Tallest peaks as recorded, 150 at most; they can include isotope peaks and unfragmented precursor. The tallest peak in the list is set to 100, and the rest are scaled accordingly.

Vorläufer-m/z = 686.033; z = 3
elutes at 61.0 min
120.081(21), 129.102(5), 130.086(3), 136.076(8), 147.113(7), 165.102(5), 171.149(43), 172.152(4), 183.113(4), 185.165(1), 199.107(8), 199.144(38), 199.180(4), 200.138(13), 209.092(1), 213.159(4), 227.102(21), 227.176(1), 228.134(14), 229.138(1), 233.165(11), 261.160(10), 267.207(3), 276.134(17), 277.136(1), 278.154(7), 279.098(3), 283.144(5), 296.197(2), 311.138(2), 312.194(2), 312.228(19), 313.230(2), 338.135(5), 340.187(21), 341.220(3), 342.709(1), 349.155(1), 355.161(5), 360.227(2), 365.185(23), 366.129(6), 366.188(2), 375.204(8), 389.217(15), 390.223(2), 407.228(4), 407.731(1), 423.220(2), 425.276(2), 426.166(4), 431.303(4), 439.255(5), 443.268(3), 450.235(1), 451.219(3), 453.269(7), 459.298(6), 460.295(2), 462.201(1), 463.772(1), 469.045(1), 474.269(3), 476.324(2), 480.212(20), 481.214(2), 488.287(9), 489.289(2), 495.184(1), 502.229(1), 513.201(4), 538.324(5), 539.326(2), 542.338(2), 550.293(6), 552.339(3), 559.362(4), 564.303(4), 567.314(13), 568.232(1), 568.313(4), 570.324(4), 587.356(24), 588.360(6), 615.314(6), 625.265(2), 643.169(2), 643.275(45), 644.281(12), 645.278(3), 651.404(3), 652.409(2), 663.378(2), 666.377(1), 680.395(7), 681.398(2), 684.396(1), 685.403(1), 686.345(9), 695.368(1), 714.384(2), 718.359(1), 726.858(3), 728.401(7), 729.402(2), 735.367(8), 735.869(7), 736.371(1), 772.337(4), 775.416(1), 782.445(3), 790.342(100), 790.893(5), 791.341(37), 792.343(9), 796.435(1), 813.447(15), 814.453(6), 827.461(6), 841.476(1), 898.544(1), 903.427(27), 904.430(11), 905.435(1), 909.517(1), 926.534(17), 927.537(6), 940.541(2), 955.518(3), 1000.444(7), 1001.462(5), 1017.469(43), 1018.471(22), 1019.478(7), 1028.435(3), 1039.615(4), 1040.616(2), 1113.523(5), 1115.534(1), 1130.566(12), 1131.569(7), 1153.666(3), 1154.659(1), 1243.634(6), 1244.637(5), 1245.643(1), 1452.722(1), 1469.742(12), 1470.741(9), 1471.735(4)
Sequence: VVIFQPELLNIFYDSMK - near certain
PTMs: none | Formula: C98H150N20O26S | Monoisotopic mass: 2055.0751 Da | Explained intensity: 87% | Bond coverage: 14 of 16 | Taxon: Homo sapiens | Neutral mass: 2055.077 Da | Residues whose order the peaks leave open: P6-E7
Fragment annotation:
  120.081 Imm-F
  129.102 y1-H2O
  130.086 y1-NH3
  136.076 Imm-Y
  147.113 y1
  171.149 a2
  172.152 a2 iso1
  185.165 internal VI-CO
  199.107 internal PE-CO
  199.144 b2
  199.180 internal LL-CO
  200.138 internal LN-CO
  209.092 internal PE-H2O
  213.159 internal VI
  227.102 internal PE
  227.176 internal LL
  228.134 internal LN
  229.138 internal LN iso1
  233.165 internal IF-CO
  261.160 internal IF
  276.134 internal FQ
  277.136 internal FQ iso1
  278.154 y2
  279.098 internal YD
  283.144 internal FY-CO
  311.138 internal FY
  312.228 b3
  313.230 b3 iso1
  340.187 internal PEL
  341.220 internal LLN
  355.161 internal QPE
  360.227 internal VIF
  365.185 y3
  366.129 internal YDS
  366.188 y3 iso1
  375.204 internal NIF
  389.217 internal IFQ
  390.223 internal IFQ iso1
  426.166 internal FYD
  431.303 a4
  453.269 internal PELL
  459.298 b4
  462.201 y4-H2O
  480.212 y4
  481.214 y4 iso1
  488.287 internal VIFQ
  489.289 internal VIFQ iso1
  502.229 internal FQPE
  513.201 internal FYDS
  559.362 a5
  567.314 internal PELLN
  568.313 internal PELLN iso1
  570.324 b5-NH3
  587.356 b5
  588.360 b5 iso1
  625.265 y5-H2O
  643.275 y5
  644.281 y5 iso1
  645.278 y5 iso2
  680.395 internal PELLNI
  681.398 internal PELLNI iso1
  726.858 y12-NH3++
  735.367 y12++
  735.869 y12++ iso1
  736.371 y12++ iso2
  772.337 y6-H2O
  790.342 y6
  790.893 y13-NH3++
  791.341 y6 iso1
  792.343 y6 iso2
  796.435 b7-NH3
  813.447 b7
  814.453 b7 iso1
  898.544 a8
  903.427 y7
  904.430 y7 iso1
  905.435 y7 iso2
  909.517 b8-NH3
  926.534 b8
  927.537 b8 iso1
  1000.444 y8-NH3
  1017.469 y8
  1018.471 y8 iso1
  1019.478 y8 iso2
  1039.615 b9
  1040.616 b9 iso1
  1113.523 y9-NH3
  1130.566 y9
  1131.569 y9 iso1
  1153.666 b10
  1154.659 b10 iso1
  1243.634 y10
  1244.637 y10 iso1
  1245.643 y10 iso2
  1452.722 y12-NH3
  1469.742 y12
  1470.741 y12 iso1
  1471.735 y12 iso2

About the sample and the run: Taxonomy: Homo sapiens. Digestion of the proteins employed trypsin. Dissociation method: HCD.